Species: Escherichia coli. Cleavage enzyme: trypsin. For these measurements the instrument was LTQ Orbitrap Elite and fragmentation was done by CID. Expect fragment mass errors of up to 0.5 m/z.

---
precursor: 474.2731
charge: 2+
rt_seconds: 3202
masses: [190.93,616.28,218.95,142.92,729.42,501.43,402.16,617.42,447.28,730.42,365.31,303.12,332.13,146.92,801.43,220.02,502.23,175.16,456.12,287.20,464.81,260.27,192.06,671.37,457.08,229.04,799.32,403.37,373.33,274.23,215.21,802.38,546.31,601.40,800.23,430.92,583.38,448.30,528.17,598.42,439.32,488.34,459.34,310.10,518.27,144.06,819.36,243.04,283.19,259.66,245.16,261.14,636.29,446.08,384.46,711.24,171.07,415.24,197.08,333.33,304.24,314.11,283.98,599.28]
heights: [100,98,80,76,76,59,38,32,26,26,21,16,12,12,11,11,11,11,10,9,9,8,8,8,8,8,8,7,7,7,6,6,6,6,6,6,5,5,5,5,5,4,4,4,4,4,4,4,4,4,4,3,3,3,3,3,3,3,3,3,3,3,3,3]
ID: SMLDVVRK - 99%
Elemental formula: C40H74N12O12S | Mass error: +4.9 ppm | Order taken from the database: S1-M2
Fragment assignments:
m/z 146.92: y1
m/z 303.12: y2
m/z 402.16: y3
m/z 501.43: y4
m/z 616.28: y5
m/z 729.42: y6
m/z 365.31: y6²⁺
m/z 218.95: b2
m/z 332.13: b3
m/z 447.28: b4
m/z 546.31: b5
m/z 801.43: b7
m/z 314.11: b3-H2O
m/z 528.17: b5-H2O
m/z 190.93: a2
m/z 448.30: b4 iso1
m/z 502.23: y4 iso1
m/z 617.42: y5 iso1
m/z 730.42: y6 iso1
m/z 802.38: b7 iso1